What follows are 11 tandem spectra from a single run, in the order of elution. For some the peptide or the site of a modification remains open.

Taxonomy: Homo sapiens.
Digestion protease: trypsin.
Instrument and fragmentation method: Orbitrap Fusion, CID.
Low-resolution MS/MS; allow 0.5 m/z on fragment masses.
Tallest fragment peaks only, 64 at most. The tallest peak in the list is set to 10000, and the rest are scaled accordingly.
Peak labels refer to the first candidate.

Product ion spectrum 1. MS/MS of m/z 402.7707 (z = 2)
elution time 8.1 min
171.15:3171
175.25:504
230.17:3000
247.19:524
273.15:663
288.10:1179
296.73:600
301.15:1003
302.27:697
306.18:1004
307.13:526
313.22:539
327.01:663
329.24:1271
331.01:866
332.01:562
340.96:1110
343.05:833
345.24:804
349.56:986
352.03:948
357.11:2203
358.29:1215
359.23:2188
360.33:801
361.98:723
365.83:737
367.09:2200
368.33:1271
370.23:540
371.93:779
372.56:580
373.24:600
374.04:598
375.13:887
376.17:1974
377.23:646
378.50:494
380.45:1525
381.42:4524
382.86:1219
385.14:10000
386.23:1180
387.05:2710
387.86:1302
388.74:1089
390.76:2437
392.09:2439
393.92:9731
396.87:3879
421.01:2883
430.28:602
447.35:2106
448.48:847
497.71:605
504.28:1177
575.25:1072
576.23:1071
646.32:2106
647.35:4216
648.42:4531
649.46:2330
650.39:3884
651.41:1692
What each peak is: no assignments
Peptide: no reliable match
Precursor neutral mass: 803.527 Da

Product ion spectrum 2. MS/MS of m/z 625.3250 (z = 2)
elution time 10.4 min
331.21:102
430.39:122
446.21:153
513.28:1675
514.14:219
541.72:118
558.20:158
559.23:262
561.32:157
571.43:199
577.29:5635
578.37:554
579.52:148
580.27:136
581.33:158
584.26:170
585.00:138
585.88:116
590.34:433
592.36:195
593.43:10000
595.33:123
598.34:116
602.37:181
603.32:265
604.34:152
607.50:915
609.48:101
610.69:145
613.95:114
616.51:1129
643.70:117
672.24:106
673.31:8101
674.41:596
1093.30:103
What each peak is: {"577.29": "y5", "673.31": "b4", "559.23": "y5-18", "616.51": "p-18^2+", "578.37": "y5 isotope", "674.41": "b4 isotope"}
Peptide: [TMT6plex]-TVQDPM[Oxidation]TGR [firm]
Organism: Homo sapiens; Precursor neutral mass: 1248.635 Da

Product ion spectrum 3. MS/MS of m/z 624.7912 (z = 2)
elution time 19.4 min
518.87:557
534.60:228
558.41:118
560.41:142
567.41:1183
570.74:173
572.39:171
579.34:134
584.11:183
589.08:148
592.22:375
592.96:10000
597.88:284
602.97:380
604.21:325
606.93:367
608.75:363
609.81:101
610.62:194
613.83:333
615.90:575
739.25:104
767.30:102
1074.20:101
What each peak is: {"615.90": "p-18^2+"}
Peptide: [TMT6plex]-C[Carbamidomethyl]LTYM[Oxidation]C[Carbamidomethyl]R [good]
Organism: Homo sapiens; Precursor neutral mass: 1247.568 Da

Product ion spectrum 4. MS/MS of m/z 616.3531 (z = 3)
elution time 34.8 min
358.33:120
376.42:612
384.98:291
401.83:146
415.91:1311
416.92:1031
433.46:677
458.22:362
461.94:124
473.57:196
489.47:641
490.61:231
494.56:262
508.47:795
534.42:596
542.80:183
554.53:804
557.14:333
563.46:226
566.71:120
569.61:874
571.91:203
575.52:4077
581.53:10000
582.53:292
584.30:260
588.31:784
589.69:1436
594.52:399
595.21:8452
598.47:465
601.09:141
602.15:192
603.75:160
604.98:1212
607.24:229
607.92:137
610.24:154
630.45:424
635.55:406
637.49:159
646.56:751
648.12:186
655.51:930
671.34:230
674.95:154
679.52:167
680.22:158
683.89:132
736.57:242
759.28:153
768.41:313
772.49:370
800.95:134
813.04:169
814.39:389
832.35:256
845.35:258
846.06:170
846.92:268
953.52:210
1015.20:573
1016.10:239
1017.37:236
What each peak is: {"376.42": "y1", "489.47": "y2", "588.31": "y3", "415.91": "b5^2+", "508.47": "b7^2+", "630.45": "b9^2+", "736.57": "b11^2+", "490.61": "y2 isotope"}
Peptide: [TMT6plex]-LRSEDGQPM[Oxidation]VLK[TMT6plex] [good]
Organism: Homo sapiens; Precursor neutral mass: 1846.037 Da

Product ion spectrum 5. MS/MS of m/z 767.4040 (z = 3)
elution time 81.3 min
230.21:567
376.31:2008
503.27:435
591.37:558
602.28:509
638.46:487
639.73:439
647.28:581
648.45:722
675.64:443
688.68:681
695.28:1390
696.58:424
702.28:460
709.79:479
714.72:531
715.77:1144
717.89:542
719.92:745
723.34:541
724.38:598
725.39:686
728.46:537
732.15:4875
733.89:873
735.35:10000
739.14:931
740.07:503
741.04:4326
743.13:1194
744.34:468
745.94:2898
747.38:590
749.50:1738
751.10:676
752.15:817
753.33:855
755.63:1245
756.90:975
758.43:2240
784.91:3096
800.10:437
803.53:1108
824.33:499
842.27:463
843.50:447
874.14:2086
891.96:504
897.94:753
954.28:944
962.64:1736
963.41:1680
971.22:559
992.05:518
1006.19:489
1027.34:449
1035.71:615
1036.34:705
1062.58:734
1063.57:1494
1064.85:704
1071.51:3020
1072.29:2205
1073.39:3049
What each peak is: {"376.31": "y1", "638.46": "y3", "695.28": "y4", "824.33": "y5", "591.37": "y6^2+", "648.45": "y7^2+", "784.91": "y9^2+", "842.27": "y10^2+", "732.15": "b4", "739.14": "b8^2+", "803.53": "b9^2+", "962.64": "b12^2+", "874.14": "b5-18", "954.28": "b12-18^2+ or b12-17^2+"}
Peptide: [TMT6plex]-SWNDC[Carbamidomethyl]LNK[TMT6plex]EGFDK[TMT6plex] [firm]
Organism: Homo sapiens; Precursor neutral mass: 2299.190 Da

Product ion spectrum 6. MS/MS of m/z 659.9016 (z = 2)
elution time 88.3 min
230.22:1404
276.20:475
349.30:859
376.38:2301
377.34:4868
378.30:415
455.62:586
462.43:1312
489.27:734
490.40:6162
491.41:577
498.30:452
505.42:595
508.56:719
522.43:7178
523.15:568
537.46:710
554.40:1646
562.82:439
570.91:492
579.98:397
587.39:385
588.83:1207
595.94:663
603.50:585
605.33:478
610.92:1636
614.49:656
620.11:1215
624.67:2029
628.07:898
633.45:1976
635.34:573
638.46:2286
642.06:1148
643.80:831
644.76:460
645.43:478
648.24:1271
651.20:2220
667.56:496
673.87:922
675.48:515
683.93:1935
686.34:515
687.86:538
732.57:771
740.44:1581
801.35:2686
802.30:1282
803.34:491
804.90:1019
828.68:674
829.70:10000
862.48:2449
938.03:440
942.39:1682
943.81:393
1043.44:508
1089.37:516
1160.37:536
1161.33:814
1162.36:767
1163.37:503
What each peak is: {"376.38": "y1", "505.42": "y2", "633.45": "y3", "614.49": "b3", "942.39": "b6", "686.34": "y4-18", "498.30": "b2-17", "667.56": "b4-18"}
Peptide: [TMT6plex]-ERVAQEK[TMT6plex] isolated at M+1 [speculative]; [TMT6plex]-M[Oxidation]LGLPWK[TMT6plex] [speculative]
Precursor neutral mass: 1317.789 Da (M+1 peak)

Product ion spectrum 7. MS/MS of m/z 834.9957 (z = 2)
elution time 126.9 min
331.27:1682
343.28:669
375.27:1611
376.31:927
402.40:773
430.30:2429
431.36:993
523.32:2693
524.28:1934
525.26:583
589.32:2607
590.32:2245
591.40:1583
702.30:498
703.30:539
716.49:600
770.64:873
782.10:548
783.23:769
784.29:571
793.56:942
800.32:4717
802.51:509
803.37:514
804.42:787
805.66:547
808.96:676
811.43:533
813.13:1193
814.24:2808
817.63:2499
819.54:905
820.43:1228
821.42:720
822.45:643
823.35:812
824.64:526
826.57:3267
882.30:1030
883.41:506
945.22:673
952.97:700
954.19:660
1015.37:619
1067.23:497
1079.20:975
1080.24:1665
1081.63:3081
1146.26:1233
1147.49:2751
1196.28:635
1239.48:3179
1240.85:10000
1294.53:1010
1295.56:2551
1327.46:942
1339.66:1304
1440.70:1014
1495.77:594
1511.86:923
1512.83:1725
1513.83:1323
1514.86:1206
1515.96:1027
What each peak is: {"375.27": "y3", "716.49": "y6", "1239.48": "y11", "331.27": "b1", "430.30": "b2", "882.30": "b6", "1294.53": "b10", "402.40": "a2", "883.41": "b6 isotope"}
Peptide: [TMT6plex]-TVPQQVALLDSLR [good]
Organism: Homo sapiens; Precursor neutral mass: 1667.977 Da

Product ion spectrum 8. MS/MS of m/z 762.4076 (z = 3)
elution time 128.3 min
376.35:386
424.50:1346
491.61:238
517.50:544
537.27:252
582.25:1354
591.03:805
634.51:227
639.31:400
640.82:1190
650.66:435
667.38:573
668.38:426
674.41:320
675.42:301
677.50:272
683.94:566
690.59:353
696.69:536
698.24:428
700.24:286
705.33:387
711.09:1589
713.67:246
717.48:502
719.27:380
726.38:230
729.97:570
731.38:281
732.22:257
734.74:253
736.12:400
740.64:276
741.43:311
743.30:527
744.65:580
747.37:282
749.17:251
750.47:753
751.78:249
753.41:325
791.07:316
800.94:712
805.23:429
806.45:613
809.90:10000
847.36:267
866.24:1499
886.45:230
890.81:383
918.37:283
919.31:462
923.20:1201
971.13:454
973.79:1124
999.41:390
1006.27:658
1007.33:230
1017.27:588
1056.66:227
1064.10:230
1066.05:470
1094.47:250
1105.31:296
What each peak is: {"719.27": "y6", "919.31": "y8", "591.03": "b8^2+", "640.82": "b9^2+"}
Peptide: [TMT6plex]-RAGYINEFVSISTNLTDR [fair]
Precursor neutral mass: 2284.201 Da

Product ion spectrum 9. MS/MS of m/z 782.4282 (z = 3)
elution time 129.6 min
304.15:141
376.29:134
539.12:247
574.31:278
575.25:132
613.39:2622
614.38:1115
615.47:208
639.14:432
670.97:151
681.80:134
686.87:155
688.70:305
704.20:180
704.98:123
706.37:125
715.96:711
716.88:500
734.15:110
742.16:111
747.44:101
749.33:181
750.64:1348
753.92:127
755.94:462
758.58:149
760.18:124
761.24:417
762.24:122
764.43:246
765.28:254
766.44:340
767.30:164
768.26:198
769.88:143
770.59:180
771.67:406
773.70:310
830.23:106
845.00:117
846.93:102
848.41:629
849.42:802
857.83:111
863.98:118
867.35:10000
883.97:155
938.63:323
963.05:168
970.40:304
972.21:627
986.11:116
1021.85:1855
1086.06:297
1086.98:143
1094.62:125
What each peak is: no assignments
Peptide: no confident match
Precursor neutral mass: 2344.263 Da

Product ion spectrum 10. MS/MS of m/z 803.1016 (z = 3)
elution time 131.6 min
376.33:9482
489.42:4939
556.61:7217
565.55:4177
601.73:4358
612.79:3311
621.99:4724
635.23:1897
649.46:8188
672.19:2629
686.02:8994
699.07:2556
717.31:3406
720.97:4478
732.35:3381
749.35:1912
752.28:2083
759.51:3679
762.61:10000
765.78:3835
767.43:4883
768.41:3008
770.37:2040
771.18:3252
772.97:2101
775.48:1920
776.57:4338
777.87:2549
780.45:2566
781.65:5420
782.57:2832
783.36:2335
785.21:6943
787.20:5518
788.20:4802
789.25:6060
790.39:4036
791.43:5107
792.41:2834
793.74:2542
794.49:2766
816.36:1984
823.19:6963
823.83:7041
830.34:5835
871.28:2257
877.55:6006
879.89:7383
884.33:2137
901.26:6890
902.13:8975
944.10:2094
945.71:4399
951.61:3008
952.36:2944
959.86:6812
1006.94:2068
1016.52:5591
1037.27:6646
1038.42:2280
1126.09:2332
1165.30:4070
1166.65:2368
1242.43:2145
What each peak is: {"376.33": "y1", "489.42": "y2", "649.46": "y3", "762.61": "y4", "877.55": "y5", "565.55": "b8^2+", "621.99": "b9^2+", "686.02": "b10^2+", "823.83": "b12^2+", "879.89": "b13^2+", "1016.52": "b15^2+", "780.45": "y11-18^2+"}
Peptide: [TMT6plex]-RAMEIPTTIQC[Carbamidomethyl]DLC[Carbamidomethyl]LK[TMT6plex] [firm]
Organism: Homo sapiens; Precursor neutral mass: 2406.283 Da

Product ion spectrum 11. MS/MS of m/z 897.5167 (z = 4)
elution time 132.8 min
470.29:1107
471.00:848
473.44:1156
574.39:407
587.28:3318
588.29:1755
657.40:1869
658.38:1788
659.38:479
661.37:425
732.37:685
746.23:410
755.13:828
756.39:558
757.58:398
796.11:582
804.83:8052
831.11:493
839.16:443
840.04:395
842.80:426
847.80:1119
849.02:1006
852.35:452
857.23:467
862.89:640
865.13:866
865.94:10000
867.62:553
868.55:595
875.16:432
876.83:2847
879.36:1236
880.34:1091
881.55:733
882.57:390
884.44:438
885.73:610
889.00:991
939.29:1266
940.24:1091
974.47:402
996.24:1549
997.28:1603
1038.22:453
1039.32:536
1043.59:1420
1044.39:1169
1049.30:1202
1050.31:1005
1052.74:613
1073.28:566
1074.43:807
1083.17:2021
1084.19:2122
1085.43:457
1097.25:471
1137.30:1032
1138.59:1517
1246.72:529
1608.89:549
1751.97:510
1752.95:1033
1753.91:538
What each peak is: no assignments
Peptide: not identified
Precursor neutral mass: 3586.038 Da